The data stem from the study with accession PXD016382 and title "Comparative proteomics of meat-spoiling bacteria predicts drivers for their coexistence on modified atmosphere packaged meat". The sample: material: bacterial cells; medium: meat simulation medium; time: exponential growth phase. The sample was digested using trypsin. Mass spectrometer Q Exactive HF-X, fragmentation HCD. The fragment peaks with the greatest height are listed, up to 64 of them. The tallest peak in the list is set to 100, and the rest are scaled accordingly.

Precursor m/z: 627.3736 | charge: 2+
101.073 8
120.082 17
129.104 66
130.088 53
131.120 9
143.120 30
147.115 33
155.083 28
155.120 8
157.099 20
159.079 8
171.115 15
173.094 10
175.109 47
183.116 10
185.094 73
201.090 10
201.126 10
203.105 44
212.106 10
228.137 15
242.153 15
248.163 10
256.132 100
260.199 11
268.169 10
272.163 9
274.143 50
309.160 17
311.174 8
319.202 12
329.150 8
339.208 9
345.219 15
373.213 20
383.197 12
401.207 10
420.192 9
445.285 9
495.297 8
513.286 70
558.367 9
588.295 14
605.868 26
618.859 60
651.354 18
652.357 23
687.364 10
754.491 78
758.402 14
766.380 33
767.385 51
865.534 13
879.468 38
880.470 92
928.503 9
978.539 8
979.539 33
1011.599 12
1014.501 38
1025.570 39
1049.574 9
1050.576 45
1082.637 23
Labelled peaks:
  147.115 y1 +K
  260.199 y2 +L
  445.285 y4 +NA
  558.367 y5 +L
  754.491 y7 +PV
  1011.599 y9 +EQ
  1082.637 y10 +A
  129.104 y1-H2O
  130.088 y1-NH3
  865.534 y8-NH3
  618.859 p-NH3^2+
  101.073 immonium Q
Best candidate: [Carbamyl]-KAEQPVLNALK - 60%; alternatively K[Carbamyl]AEQPVLNALK - 25%
Measured neutral mass: 1252.733 Da